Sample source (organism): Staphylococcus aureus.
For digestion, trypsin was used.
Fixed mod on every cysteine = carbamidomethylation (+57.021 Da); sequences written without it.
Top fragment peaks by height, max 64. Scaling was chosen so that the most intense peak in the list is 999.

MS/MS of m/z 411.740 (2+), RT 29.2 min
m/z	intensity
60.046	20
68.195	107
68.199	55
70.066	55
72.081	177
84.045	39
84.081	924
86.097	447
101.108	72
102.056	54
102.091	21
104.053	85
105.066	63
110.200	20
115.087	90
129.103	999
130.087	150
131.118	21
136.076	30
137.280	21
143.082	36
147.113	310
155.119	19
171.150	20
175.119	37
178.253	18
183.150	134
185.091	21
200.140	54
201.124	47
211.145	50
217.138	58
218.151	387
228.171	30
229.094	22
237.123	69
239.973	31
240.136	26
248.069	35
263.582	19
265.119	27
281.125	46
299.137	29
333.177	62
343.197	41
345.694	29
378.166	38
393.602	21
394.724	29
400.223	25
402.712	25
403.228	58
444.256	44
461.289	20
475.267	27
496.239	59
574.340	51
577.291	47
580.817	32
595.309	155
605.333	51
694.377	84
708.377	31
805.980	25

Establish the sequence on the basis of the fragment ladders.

For the precursor at m/z 411.740 in charge state 2+, the neutral mass is 821.465 Da.

We read the y series from the C-terminus, starting from water plus a proton (19.018):
y1 147.113: +128.095 = K
y2 218.151: +71.038 = A
y3 333.177: +115.026 = D
y4 496.239: +163.062 = Y
y5 595.309: +99.070 = V
y6 694.377: +99.068 = V
Delta mass, final y ion to intact peptide (MH+): 128.10 = K

Series: b; read from: N-terminus; start: a proton (1.007):
b2 228.171: +227.164 = possibly K + V (order not shown)
b ion 605.333: +377.162 = an unassigned stretch
Mass difference, last b ion to MH+ minus H2O: 199.13 = possibly A + K (order not shown)

The peptide KVVYDAK is the match, with a theoretical mass of 821.465 Da.

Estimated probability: 99%
Fragment annotation: 147.113 [y1], 218.151 [y2], 333.177 [y3], 496.239 [y4], 595.309 [y5], 694.377 [y6], 228.171 [b2], 605.333 [b5], 129.103 [y1-H2O], 130.087 [y1-NH3], 200.140 [y2-H2O], 201.124 [y2-NH3], 211.145 [b2-NH3], 101.108 [a1], 403.228 [p-NH3²⁺], 378.166 [int VYD], 72.081 [immonium V], 84.081 [immonium K-NH3], 136.076 [immonium Y]